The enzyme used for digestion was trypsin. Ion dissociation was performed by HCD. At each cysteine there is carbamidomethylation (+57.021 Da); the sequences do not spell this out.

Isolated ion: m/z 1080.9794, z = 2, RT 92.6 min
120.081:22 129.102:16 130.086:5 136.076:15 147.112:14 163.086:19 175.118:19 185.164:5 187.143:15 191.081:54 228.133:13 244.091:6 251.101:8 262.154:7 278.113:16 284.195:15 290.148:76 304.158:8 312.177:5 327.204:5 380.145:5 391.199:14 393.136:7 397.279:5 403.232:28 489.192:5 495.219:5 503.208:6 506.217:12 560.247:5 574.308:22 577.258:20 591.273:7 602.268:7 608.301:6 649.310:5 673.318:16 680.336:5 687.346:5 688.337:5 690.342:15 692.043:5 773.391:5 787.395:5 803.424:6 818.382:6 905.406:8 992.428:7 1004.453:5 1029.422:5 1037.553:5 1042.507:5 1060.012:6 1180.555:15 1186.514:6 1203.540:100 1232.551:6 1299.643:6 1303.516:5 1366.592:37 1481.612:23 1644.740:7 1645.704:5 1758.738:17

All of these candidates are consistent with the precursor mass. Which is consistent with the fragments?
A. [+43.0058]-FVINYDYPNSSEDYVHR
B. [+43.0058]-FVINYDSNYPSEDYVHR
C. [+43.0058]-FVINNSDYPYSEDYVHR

Best fit: A

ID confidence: 99%
Identified fragments: y(1) (175.118), y(2) (312.177), y(4) (574.308), y(6) (818.382), y(7) (905.406), y(8) (992.428), y(10) (1203.540), y(10)^2 (602.268), y(11) (1366.592), y(12) (1481.612), y(14) (1758.738), b(1) (191.081), b(2) (290.148), b(3) (403.232), b(5) (680.336), y(10)-NH3 (1186.514), a(1) (163.086), a(2) (262.154), IN internal (228.133), NY internal (278.113), VIN internal (327.204), INY internal (391.199), NYD internal (393.136), immonium F (120.081), immonium Y (136.076)